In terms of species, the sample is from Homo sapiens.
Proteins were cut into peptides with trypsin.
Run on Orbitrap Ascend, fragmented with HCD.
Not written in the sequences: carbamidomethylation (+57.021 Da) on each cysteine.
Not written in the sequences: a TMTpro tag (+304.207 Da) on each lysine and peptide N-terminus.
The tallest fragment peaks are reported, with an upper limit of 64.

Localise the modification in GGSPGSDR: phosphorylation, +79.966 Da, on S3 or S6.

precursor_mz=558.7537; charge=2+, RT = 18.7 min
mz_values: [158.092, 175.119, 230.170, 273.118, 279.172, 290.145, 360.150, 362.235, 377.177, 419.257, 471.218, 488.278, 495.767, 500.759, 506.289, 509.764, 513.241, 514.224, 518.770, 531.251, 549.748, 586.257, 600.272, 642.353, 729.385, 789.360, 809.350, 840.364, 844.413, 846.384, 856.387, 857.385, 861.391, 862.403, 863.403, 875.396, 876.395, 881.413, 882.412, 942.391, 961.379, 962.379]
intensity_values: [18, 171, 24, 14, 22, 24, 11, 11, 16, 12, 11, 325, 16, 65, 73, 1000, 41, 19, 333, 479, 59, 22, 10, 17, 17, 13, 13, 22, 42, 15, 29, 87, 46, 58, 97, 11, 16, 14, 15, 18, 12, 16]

The modification resides on S3; written in full, GGS(ph)PGSDR. S3 fits y3 at 377.177, y5 at 531.251 and b3 at 586.257; the alternative, S6, fails to.

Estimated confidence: almost certain
Peak identities: 158.092: y1-NH3; 175.119: y1; 273.118: y2-NH3; 290.145: y2; 360.150: y3-NH3; 362.235: b1; 377.177: y3; 419.257: b2; 488.278: b3-H3PO4; 509.764: precursor-H3PO4²⁺; 513.241: y5-H2O; 514.224: y5-NH3; 531.251: y5; 549.748: precursor-H2O²⁺; 586.257: b3; 600.272: y6-H3PO4; 642.353: b5-H3PO4; 729.385: b6-H3PO4; 809.350: b6-H2O; 844.413: b7-H3PO4; 942.391: b7